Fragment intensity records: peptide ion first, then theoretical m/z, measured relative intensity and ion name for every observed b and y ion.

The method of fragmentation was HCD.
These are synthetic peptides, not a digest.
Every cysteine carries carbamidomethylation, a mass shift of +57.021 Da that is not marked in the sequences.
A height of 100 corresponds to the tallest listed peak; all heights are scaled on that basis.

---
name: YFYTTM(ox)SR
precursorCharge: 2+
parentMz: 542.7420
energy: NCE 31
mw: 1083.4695
mass: [921.413, 774.345, 611.282, 575.250, 510.234, 474.202, 461.210, 409.186, 387.676, 311.139, 306.145, 262.151, 175.119]
y: [16, 100, 42, 1, 16, 2, 1, 3, 2, 32, 1, 3, 2]
label: ["y7", "y6", "y5", "b4", "y4", "b3", "y7++", "y3", "y6++", "b2", "y5++", "y2", "y1"]

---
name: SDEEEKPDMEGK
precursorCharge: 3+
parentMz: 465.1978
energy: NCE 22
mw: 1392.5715
mass: [933.435, 804.392, 676.297, 653.777, 596.264, 531.742, 467.221, 464.217, 402.700, 338.652, 332.109, 204.134, 203.066]
y: [3, 3, 14, 33, 100, 22, 15, 4, 6, 9, 9, 10, 38]
label: ["y8", "y7", "y6", "y11++", "y10++", "y9++", "y8++", "y4", "y7++", "y6++", "b3", "y2", "b2"]

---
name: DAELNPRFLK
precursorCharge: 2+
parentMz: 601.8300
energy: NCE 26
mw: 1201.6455
mass: [1056.547, 1016.589, 943.463, 887.546, 796.395, 774.462, 660.419, 563.366, 544.317, 543.241, 528.777, 508.798, 472.235, 444.277, 429.198, 407.265, 398.701, 387.735, 316.114, 260.197, 187.071, 147.113]
y: [27, 14, 9, 42, 6, 70, 100, 3, 72, 13, 3, 50, 5, 36, 26, 6, 1, 5, 98, 24, 43, 35]
label: ["b9", "y8", "b8", "y7", "b7", "y6", "y5", "y4", "y9++", "b5", "b9++", "y8++", "b8++", "y7++", "b4", "y3", "b7++", "y6++", "b3", "y2", "b2", "y1"]

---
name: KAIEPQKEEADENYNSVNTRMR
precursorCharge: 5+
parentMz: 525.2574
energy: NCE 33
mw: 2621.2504
mass: [741.857, 627.804, 620.314, 570.783, 527.282, 489.251, 442.266, 432.229, 388.713, 339.179, 313.223, 306.159, 200.139, 175.119]
y: [15, 18, 36, 43, 9, 100, 33, 82, 11, 15, 11, 5, 6, 53]
label: ["b13++", "y10++", "b11++", "y9++", "b9++", "y8++", "b4", "y7++", "y6++", "y5++", "b3", "y2", "b2", "y1"]

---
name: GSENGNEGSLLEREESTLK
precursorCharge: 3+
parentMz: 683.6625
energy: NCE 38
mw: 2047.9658
mass: [1361.727, 1304.706, 1217.674, 1104.589, 991.505, 888.442, 862.463, 831.421, 802.910, 745.888, 706.362, 681.367, 652.856, 609.340, 577.319, 552.798, 496.256, 448.277, 445.168, 431.735, 388.146, 361.245, 274.103, 260.197, 147.113, 145.061]
y: [28, 10, 17, 28, 24, 33, 19, 51, 18, 54, 4, 91, 24, 21, 14, 32, 13, 30, 4, 9, 7, 15, 10, 59, 100, 38]
label: ["y12", "y11", "y10", "y9", "y8", "y16++", "y7", "y15++", "y14++", "y13++", "y6", "y12++", "y11++", "y10++", "y5", "y9++", "y8++", "y4", "b5", "y7++", "b4", "y3", "b3", "y2", "y1", "b2"]

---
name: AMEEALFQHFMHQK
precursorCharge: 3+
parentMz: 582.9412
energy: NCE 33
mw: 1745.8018
mass: [1286.646, 1215.609, 1102.525, 955.457, 920.418, 838.390, 827.398, 772.869, 708.348, 690.339, 645.291, 643.827, 608.308, 551.766, 543.271, 478.232, 461.170, 414.203, 412.230, 332.127, 275.171, 203.085, 147.113]
y: [5, 7, 33, 19, 2, 12, 51, 100, 46, 37, 1, 52, 37, 39, 24, 6, 4, 12, 34, 11, 23, 56, 17]
label: ["y10", "y9", "y8", "y7", "b8", "y13++", "y6", "y12++", "y11++", "y5", "b6", "y10++", "y9++", "y8++", "y4", "y7++", "b4", "y6++", "y3", "b3", "y2", "b2", "y1"]

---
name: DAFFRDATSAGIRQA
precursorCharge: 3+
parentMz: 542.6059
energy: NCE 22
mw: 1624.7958
mass: [1139.512, 1011.453, 924.421, 823.373, 803.437, 720.373, 704.852, 702.389, 646.839, 615.357, 573.305, 570.259, 544.320, 541.749, 506.230, 487.299, 462.714, 412.190, 402.222, 374.215, 351.698, 334.140, 308.182, 218.114, 187.071]
y: [3, 12, 15, 10, 5, 69, 5, 35, 46, 30, 8, 8, 100, 6, 9, 12, 14, 7, 7, 16, 16, 9, 11, 3, 20]
label: ["b11", "b9", "b8", "b7", "y8", "y13++", "b13++", "y7", "y12++", "y6", "y11++", "b11++", "y5", "b10++", "b9++", "y4", "b8++", "b7++", "y8++", "y3", "y7++", "b3", "y6++", "y2", "b2"]

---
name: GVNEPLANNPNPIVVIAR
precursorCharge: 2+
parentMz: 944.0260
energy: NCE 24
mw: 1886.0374
mass: [1730.955, 1712.933, 1641.896, 1616.912, 1528.812, 1487.869, 1429.743, 1390.817, 1330.675, 1277.732, 1206.695, 1120.538, 1092.652, 978.609, 909.442, 881.557, 865.981, 808.960, 795.400, 767.514, 744.438, 681.357, 670.461, 639.370, 610.320, 557.377, 497.235, 458.309, 400.183, 359.240, 271.140, 246.156, 175.119, 157.097]
y: [1, 1, 3, 1, 4, 35, 5, 6, 2, 21, 36, 3, 25, 78, 16, 4, 8, 11, 7, 13, 100, 15, 1, 1, 7, 6, 2, 18, 10, 15, 7, 9, 3, 2]
label: ["y16", "b17", "b16", "y15", "b15", "y14", "b14", "y13", "b13", "y12", "y11", "b11", "y10", "y9", "b9", "y8", "y16++", "y15++", "b8", "y7", "y14++", "b7", "y6", "y12++", "b6", "y5", "b5", "y4", "b4", "y3", "b3", "y2", "y1", "b2"]

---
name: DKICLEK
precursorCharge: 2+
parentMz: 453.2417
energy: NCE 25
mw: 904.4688
mass: [790.449, 759.371, 662.354, 630.328, 549.270, 517.244, 395.728, 389.239, 357.213, 276.155, 244.129, 147.113]
y: [5, 10, 100, 2, 35, 6, 40, 6, 9, 10, 28, 24]
label: ["y6", "b6", "y5", "b5", "y4", "b4", "y6++", "y3", "b3", "y2", "b2", "y1"]

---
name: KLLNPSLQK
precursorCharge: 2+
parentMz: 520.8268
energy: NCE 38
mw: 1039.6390
mass: [912.551, 894.541, 799.467, 766.482, 686.383, 653.398, 572.340, 566.366, 475.287, 469.313, 388.255, 355.270, 327.203, 275.171, 242.186, 147.113]
y: [24, 5, 42, 15, 30, 14, 100, 1, 10, 14, 19, 13, 1, 22, 12, 27]
label: ["y8", "b8", "y7", "b7", "y6", "b6", "y5", "b5", "y4", "b4", "y3", "b3", "b6++", "y2", "b2", "y1"]

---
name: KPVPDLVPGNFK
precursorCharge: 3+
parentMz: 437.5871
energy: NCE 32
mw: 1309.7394
mass: [749.456, 661.367, 650.387, 562.298, 537.303, 465.246, 422.276, 408.224, 325.223, 294.181, 281.653, 226.155, 147.113]
y: [8, 1, 98, 100, 36, 20, 2, 7, 18, 11, 32, 6, 10]
label: ["b7", "y6", "b6", "y5", "b5", "y4", "b4", "y3", "b3", "y2", "y5++", "b2", "y1"]

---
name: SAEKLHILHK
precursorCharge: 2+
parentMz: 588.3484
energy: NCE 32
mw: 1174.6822
mass: [1029.584, 1017.620, 892.525, 888.578, 779.441, 760.483, 666.357, 647.399, 529.298, 515.296, 510.340, 509.314, 397.256, 284.172, 159.076, 147.113]
y: [28, 18, 63, 23, 42, 23, 21, 47, 25, 25, 19, 26, 30, 62, 35, 100]
label: ["b9", "y8", "b8", "y7", "b7", "y6", "b6", "y5", "b5", "b9++", "y4", "y8++", "y3", "y2", "b2", "y1"]

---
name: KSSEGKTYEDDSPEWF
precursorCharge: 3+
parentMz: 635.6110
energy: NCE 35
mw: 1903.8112
mass: [1327.565, 1240.533, 1125.506, 1010.479, 881.436, 777.334, 718.373, 712.812, 665.293, 664.286, 620.770, 617.325, 563.257, 505.743, 489.230, 432.209, 352.166, 216.134, 166.086]
y: [5, 2, 2, 3, 2, 13, 3, 6, 2, 12, 6, 8, 7, 3, 4, 5, 16, 4, 100]
label: ["b12", "b11", "b10", "b9", "b8", "b14++", "b7", "b13++", "y5", "b12++", "b11++", "b6", "b10++", "b9++", "b5", "b4", "y2", "b2", "y1"]

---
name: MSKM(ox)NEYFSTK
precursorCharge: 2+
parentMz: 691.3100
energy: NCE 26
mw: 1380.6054
mass: [1250.572, 1235.507, 1163.540, 1134.459, 1047.427, 1035.445, 900.359, 888.410, 774.367, 737.296, 645.324, 625.790, 608.253, 582.274, 494.210, 482.261, 347.175, 335.193, 248.160, 219.080, 147.113]
y: [10, 7, 11, 6, 12, 50, 10, 30, 8, 10, 20, 78, 4, 100, 5, 17, 15, 23, 17, 6, 15]
label: ["y10", "b10", "y9", "b9", "b8", "y8", "b7", "y7", "y6", "b6", "y5", "y10++", "b5", "y9++", "b4", "y4", "b3", "y3", "y2", "b2", "y1"]